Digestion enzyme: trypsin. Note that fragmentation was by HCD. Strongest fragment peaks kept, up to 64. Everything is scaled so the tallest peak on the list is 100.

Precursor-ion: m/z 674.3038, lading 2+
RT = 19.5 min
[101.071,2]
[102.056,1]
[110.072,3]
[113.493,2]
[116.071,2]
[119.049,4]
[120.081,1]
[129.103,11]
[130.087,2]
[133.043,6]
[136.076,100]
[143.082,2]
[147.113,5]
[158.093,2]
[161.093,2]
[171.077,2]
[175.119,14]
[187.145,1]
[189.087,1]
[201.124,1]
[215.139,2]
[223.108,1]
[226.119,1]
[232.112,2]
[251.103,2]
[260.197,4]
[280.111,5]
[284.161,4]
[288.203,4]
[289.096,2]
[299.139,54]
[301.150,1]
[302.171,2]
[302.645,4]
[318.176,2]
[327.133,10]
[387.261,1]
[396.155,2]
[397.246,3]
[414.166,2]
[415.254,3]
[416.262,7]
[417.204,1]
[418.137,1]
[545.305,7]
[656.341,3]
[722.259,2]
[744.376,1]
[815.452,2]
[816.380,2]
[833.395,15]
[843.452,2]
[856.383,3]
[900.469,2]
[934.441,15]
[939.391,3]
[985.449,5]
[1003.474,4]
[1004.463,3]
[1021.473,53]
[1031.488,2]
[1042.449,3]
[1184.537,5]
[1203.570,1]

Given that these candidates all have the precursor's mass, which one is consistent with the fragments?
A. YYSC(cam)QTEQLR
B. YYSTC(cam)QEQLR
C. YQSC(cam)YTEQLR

Answer: B
Ion types: b and y; matched: 9 for A, 11 for B and 5 for C.

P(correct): 99%
Interpreted peaks: immonium Q = 101.071, immonium E = 102.056, immonium C(cam) = 133.043, immonium Y = 136.076, y1-NH3 = 158.093, int. ST-CO = 161.093, int. ST-H2O = 171.077, y1 = 175.119, int. ST = 189.087, int. YS-CO = 223.108, int. YS = 251.103, y2 = 288.203, int. C(cam)Q = 289.096, a2 = 299.139, b2 = 327.133, b3-H2O = 396.155, b3 = 414.166, y3 = 416.262, y6++ = 417.204, int. C(cam)QE = 418.137, y4 = 545.305, y5-NH3 = 656.341, y6 = 833.395, y7 = 934.441, y8 = 1021.473, y9 = 1184.537